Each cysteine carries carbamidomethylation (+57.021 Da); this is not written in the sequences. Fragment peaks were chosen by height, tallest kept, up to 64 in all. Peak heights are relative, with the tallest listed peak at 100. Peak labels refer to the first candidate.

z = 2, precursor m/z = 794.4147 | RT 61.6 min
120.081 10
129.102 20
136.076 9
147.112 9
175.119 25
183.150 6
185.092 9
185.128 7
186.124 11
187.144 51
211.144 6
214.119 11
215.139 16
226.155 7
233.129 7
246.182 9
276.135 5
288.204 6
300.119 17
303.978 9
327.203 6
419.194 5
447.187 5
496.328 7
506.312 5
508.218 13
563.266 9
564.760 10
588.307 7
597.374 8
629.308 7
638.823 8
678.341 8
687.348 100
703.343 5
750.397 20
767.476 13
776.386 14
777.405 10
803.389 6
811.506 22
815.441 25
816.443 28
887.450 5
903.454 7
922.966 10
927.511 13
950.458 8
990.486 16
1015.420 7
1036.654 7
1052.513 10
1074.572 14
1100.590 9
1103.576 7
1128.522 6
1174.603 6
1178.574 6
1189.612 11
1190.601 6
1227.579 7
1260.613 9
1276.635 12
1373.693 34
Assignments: y1 +K at 147.112 | y2 +V at 246.182 | y4 +HL at 496.328 | y5 +T at 597.374 | y7 +GL at 767.476 | y8 +C at 927.511 | y9 +F at 1074.572 | y10 +D at 1189.612 | y11 +S at 1276.635 | y11 2+ at 638.823 | y12 +P at 1373.693 | y12 2+ at 687.348 | b2 +TL at 215.139 | y1-H2O at 129.102 | y12-H2O 2+ at 678.341 | a2 at 187.144 | internal LP-CO at 183.150 | internal PS at 185.092 | internal LP at 211.144 | internal PSD at 300.119 | internal PSDF at 447.187 | imm(F) at 120.081
Proposed peptide: TLPSDFCGLTHLVK
Chance of being right: 99%
Could also be: none found
PTMs: only the fixed ones
Formula: C71H114N18O21S
Calculated mass: 1586.8127 Da
Precursor mass error: +1.4 ppm
Cleavages seen: 10 of 13
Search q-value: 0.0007
Peptide ends: one end was not made by the enzyme
Residues the ladder does not order: T1-L2, G8-L9, H11-L12

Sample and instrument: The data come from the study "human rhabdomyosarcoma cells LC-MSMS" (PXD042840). The sample is from Homo sapiens. Recorded for this sample: run type: blank. Enzyme used for proteolysis: trypsin. Acquisition: HCD on Q Exactive HF.